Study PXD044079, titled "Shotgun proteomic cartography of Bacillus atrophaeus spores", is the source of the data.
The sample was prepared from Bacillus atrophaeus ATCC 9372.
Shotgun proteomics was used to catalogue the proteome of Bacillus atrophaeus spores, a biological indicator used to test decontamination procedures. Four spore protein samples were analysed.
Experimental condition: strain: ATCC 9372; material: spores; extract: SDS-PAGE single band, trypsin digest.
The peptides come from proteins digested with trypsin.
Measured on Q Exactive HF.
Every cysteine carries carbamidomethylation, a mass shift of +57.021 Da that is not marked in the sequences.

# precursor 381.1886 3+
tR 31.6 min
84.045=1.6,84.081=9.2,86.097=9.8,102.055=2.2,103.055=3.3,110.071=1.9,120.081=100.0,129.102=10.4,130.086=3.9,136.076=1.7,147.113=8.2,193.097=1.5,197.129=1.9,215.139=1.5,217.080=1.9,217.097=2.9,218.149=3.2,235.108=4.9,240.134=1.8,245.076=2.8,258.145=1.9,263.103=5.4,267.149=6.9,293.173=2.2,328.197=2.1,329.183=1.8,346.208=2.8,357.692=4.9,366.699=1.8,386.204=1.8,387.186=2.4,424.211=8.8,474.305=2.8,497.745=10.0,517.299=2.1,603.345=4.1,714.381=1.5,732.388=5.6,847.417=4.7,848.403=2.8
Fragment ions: 84.045 is E-H2O immonium, 84.081 is K-NH3 immonium, 102.055 is E immonium, 120.081 is F immonium, 129.102 is y1-H2O, 130.086 is y1-NH3, 147.113 is y1, 217.080 is DE-CO internal, 218.149 is y2, 235.108 is FD-CO internal, 240.134 is EK-H2O internal, 245.076 is DE internal, 258.145 is EK internal, 263.103 is FD internal, 267.149 is a2, 293.173 is y5-H2O++, 328.197 is y3-H2O, 329.183 is y3-NH3, 346.208 is y3, 357.692 is y6-H2O++, 366.699 is y6++, 386.204 is EKQ internal, 387.186 is EEK internal, 424.211 is y7++, 474.305 is y4, 497.745 is y8++, 603.345 is y5, 714.381 is y6-H2O, 732.388 is y6, 847.417 is y7
What it could be:
1. FFDEEKQAK 99%
Modified residues: none
Elemental formula: C52H76N12O17
Calculated monoisotopic mass: 1140.5451 Da
Share of listed intensity explained: 88%
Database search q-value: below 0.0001
Precursor neutral mass: 1140.544 Da
Order taken from the database: none